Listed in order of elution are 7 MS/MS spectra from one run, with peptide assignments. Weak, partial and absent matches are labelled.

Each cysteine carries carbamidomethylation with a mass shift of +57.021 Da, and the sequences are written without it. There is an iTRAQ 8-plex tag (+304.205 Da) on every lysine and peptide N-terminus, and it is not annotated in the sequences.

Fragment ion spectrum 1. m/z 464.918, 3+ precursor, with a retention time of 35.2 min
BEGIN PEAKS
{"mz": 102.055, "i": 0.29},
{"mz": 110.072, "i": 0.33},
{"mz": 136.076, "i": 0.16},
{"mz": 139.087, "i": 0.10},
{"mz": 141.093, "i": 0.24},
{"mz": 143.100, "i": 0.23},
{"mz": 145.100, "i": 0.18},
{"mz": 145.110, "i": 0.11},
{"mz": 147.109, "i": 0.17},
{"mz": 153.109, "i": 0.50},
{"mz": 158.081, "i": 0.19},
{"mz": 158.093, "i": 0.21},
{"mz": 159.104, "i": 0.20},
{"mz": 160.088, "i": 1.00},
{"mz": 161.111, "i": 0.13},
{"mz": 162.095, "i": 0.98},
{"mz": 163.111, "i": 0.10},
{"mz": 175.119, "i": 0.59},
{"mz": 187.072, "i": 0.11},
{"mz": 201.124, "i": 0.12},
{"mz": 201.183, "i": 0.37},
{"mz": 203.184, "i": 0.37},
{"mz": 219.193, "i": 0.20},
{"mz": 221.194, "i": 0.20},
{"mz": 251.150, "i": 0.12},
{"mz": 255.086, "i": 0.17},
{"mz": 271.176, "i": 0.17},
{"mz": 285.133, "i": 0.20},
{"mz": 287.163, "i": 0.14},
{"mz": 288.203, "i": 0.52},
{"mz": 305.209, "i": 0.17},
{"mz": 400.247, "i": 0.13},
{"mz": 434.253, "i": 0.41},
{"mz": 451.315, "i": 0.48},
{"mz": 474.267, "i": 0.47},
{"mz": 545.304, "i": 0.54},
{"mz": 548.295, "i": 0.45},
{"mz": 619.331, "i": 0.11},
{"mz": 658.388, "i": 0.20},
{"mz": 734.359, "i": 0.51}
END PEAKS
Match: ENADLAGELR with an M+1 precursor
Confidence: 0.99
Species: Homo sapiens
Observed mass: 1391.732 Da (M+1 peak)
Fragment matches:
  102.055 immonium E
  158.093 y1-NH3
  175.119 y1
  271.176 y2-NH3
  288.203 y2
  434.253 b1
  474.267 y4
  545.304 y5
  548.295 b2
  619.331 b3
  658.388 y6
  734.359 b4

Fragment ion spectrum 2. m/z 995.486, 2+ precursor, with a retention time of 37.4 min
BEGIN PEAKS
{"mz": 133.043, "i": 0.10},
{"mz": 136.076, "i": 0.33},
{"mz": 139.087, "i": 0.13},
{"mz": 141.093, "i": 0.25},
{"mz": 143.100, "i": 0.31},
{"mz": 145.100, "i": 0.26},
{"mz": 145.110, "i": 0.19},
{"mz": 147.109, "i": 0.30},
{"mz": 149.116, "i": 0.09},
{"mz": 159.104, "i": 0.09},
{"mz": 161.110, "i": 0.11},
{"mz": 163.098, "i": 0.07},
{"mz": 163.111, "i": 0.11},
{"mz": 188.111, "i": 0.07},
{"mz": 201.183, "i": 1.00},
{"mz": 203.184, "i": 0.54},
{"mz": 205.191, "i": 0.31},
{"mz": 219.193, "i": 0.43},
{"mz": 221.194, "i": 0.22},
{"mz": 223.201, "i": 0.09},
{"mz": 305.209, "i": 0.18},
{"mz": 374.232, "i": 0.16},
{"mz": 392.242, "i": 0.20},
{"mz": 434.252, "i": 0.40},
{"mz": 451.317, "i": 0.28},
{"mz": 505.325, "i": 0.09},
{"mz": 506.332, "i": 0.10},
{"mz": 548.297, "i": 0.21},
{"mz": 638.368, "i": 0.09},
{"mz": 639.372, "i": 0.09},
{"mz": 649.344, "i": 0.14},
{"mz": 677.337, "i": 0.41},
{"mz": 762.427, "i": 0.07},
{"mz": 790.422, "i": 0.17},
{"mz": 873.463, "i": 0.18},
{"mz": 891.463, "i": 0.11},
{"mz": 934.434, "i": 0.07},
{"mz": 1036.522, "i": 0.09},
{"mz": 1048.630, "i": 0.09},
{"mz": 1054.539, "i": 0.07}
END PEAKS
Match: ENELTYYCCK with an M+2 precursor
Confidence: 0.99
Species: Homo sapiens
Observed mass: 1988.957 Da (M+2 peak)
Fragment matches:
  133.043 immonium C(cam)
  136.076 immonium Y
  305.209 whole tag
  434.252 b1
  451.317 y1
  548.297 b2
  649.344 a3
  677.337 b3
  762.427 a4
  790.422 b4
  873.463 b5-H2O
  891.463 b5
  934.434 y4
  1036.522 b6-H2O
  1054.539 b6

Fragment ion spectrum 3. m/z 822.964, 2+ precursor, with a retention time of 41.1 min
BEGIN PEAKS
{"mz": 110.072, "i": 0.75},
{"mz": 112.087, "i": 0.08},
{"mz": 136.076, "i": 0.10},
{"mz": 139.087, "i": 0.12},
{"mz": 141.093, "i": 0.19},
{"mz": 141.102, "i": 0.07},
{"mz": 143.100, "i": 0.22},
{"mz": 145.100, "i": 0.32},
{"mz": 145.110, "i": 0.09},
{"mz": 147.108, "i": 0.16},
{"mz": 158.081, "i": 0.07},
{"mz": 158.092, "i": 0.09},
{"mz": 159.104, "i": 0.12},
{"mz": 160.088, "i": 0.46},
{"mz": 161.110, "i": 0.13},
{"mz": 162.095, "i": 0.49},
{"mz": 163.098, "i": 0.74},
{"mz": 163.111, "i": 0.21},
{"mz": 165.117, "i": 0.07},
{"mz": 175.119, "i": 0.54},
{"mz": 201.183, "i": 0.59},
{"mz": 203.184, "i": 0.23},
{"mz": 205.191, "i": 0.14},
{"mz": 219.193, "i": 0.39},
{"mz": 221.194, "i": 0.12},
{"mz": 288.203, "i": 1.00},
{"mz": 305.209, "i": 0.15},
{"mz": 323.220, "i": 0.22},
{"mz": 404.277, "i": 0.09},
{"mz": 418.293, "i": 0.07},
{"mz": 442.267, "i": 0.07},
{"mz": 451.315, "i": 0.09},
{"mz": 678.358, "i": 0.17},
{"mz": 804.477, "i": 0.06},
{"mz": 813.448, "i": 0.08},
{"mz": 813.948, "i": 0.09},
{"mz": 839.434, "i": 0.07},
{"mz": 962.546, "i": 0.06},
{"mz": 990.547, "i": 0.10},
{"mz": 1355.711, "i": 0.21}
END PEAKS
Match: RTLEGELHDLR with an M+2 precursor
Confidence: 0.65
Observed mass: 1643.913 Da (M+2 peak)
Fragment matches:
  110.072 immonium H
  112.087 immonium R-NH3
  158.092 y1-NH3
  175.119 y1
  288.203 y2
  305.209 whole tag
  678.358 b9 2+
  804.477 b4
  813.448 precursor-NH3 2+
  813.948 precursor-NH3 2+ isotope
  839.434 y7
  962.546 a6
  990.547 b6
  1355.711 b9

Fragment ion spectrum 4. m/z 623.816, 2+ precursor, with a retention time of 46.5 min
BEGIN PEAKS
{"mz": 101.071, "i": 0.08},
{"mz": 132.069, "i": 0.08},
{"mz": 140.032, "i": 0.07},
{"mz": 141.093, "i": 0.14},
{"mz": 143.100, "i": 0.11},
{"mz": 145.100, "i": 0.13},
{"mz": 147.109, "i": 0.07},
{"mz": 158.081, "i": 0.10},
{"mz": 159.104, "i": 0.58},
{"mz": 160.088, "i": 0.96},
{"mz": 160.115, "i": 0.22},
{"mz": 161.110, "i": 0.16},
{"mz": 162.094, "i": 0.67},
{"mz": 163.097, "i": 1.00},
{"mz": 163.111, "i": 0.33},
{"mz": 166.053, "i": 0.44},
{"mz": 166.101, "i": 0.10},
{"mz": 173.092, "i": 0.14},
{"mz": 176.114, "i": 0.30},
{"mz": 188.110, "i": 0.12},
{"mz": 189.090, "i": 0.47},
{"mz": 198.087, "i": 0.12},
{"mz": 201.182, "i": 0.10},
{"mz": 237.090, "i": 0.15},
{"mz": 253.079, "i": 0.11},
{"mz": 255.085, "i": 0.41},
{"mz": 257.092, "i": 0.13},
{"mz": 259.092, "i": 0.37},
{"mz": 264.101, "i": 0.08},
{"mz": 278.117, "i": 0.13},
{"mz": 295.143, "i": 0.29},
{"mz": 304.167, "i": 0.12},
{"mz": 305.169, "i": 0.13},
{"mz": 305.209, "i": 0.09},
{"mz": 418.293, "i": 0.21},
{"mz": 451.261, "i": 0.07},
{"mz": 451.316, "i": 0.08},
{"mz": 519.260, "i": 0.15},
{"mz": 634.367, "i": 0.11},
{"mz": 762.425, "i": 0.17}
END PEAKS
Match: ISEQFTAM[Oxidation]
Confidence: 0.75
Observed mass: 1245.617 Da
Fragment matches:
  101.071 immonium Q
  166.053 y1
  173.092 y2-CH4SO
  237.090 y2
  305.209 whole tag
  418.293 b1
  634.367 b3
  762.425 b4

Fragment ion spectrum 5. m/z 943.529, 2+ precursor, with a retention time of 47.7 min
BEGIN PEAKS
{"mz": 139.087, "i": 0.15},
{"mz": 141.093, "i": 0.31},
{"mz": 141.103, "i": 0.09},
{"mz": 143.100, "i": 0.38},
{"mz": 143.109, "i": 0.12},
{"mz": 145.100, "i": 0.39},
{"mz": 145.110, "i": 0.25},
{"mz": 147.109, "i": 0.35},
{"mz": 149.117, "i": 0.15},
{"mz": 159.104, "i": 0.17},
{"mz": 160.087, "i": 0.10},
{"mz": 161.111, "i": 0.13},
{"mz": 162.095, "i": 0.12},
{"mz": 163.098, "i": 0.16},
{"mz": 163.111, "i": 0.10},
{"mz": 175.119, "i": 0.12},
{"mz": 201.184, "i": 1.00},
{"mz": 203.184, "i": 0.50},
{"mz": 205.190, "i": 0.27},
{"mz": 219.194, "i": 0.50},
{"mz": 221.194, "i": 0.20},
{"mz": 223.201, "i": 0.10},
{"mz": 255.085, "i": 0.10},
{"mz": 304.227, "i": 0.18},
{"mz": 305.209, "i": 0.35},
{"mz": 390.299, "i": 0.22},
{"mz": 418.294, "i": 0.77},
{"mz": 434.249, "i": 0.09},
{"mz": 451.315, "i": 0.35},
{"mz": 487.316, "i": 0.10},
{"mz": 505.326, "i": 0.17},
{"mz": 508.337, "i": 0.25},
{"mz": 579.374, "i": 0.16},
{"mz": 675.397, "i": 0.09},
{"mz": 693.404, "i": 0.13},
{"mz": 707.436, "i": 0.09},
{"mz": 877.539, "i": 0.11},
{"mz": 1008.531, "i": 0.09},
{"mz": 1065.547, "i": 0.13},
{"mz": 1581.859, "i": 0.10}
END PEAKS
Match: LSSTWEGIQAGK with an M+1 precursor
Confidence: 0.99
Species: Homo sapiens
Observed mass: 1885.043 Da (M+1 peak)
Fragment matches:
  305.209 whole tag
  390.299 a1
  418.294 b1
  451.315 y1
  487.316 b2-H2O
  505.326 b2
  508.337 y2
  579.374 y3
  675.397 b4-H2O
  693.404 b4
  707.436 y4
  877.539 y6
  1008.531 b6
  1065.547 b7

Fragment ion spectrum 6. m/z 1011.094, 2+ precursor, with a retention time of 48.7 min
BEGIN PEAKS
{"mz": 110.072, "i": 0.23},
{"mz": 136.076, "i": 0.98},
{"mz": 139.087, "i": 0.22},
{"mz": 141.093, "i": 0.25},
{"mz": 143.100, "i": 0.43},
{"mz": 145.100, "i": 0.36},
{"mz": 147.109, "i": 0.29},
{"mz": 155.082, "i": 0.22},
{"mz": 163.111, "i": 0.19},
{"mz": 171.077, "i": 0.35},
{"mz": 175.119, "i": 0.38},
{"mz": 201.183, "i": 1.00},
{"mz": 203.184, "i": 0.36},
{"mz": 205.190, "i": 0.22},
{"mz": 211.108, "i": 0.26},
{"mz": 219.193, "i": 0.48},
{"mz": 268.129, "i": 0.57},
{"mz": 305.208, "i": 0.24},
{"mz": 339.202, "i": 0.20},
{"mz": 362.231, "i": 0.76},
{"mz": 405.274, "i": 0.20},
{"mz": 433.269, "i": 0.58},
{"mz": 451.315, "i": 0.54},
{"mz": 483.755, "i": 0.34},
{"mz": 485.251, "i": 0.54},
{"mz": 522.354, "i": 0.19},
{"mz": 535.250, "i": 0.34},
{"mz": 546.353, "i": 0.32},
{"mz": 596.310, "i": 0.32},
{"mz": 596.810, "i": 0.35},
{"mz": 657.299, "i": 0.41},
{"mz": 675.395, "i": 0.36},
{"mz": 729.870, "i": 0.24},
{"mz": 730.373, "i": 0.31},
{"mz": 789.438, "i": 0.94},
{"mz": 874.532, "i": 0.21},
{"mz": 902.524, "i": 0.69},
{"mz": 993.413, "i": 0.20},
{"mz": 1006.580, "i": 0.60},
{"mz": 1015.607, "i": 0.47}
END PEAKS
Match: GALQ[Deamidated]NIIPASTGAAK
Confidence: 0.95
Species: Homo sapiens
Observed mass: 2020.173 Da
Fragment matches:
  362.231 b1
  405.274 a2
  433.269 b2
  451.315 y1
  522.354 y2
  546.353 b3
  675.395 b4
  789.438 b5
  874.532 a6
  902.524 b6
  1006.580 y8
  1015.607 b7

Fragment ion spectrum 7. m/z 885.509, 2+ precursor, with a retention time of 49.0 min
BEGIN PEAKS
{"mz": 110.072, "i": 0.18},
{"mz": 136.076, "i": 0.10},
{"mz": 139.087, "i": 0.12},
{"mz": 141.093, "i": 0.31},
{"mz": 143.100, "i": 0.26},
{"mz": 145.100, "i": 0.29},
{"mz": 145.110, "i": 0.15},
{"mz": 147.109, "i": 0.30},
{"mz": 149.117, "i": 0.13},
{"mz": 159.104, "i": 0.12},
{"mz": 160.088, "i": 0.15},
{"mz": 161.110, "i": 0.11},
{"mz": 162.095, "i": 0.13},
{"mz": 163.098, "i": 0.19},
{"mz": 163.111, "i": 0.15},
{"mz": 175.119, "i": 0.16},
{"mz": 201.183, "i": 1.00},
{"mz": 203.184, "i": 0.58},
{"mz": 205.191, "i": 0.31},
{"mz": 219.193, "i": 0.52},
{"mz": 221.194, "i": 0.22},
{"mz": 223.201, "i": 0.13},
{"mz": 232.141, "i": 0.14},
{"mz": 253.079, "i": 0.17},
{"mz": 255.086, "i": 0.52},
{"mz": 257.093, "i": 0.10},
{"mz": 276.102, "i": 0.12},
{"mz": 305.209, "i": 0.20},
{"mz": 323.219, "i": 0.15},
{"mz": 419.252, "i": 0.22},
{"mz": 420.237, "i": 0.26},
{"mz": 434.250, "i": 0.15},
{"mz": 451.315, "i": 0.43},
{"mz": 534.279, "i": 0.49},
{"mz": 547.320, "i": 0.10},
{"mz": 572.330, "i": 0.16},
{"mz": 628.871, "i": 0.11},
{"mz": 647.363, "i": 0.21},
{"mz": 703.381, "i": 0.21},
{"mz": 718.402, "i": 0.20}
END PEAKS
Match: NDIAINELMK with an M+1 precursor
Confidence: 0.98
Species: Homo sapiens
Observed mass: 1769.003 Da (M+1 peak)
Fragment matches:
  305.209 whole tag
  419.252 b1
  451.315 y1
  534.279 b2
  647.363 b3
  718.402 b4

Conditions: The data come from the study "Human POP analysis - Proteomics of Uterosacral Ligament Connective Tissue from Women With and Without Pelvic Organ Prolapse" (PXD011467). Sample species: Homo sapiens. Conditions of this sample: material: uterosacral ligament connective tissue. The peptides result from digestion with trypsin. What were the spectra measured on? Q Exactive.